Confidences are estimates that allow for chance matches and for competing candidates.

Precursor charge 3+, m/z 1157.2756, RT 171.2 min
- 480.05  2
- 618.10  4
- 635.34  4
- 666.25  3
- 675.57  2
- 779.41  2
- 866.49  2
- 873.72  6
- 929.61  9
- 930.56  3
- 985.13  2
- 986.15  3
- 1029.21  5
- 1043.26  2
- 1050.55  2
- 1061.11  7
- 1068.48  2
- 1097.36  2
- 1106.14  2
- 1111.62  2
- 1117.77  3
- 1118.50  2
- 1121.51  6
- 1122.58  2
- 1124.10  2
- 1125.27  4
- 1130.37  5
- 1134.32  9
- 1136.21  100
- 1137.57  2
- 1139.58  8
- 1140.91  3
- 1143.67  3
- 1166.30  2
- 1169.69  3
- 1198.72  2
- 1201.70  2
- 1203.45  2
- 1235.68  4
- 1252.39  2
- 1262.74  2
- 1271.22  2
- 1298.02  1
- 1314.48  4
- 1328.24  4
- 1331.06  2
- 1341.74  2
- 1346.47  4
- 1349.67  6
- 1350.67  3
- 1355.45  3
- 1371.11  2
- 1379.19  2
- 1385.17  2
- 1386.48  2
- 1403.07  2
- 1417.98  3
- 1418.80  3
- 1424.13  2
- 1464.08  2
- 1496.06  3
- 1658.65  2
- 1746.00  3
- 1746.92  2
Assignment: [+229.1629]-SYWLSTTAPLPM[+15.9949]MPVAEDEIK[+229.1629]PYISR, 0.50; alternatively [+229.1629]-SYWLSTTAPLPMM[+15.9949]PVAEDEIK[+229.1629]PYISR, 0.45
The doubt is over which residue is modified.
Protein match: Collagen alpha-2(IV) chain (COL4A2, P08572) | Species: Homo sapiens | Neutral mass: 3468.805 Da
Annotated peaks (first sequence): 635.34 [y5+]; 666.25 [b3+]; 779.41 [b4+]; 873.72 [y13++]; 929.61 [y23-H2O+++]; 1068.48 [b7+]; 1117.77 [y17++]; 1121.51 [b8-H2O+]; 1122.58 [b8-H2O+ M+1]; 1139.58 [b8+]; 1166.30 [y18++]; 1201.70 [y19++]; 1252.39 [y20++]; 1746.00 [y13+]; 1746.92 [y13+ M+1]

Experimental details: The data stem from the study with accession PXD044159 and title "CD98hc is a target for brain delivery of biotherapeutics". The sample was obtained from Homo sapiens. Proteins were proteolysed with trypsin. These are CID spectra acquired on Orbitrap Fusion. The fragment scans are low resolution (about ±0.5 m/z).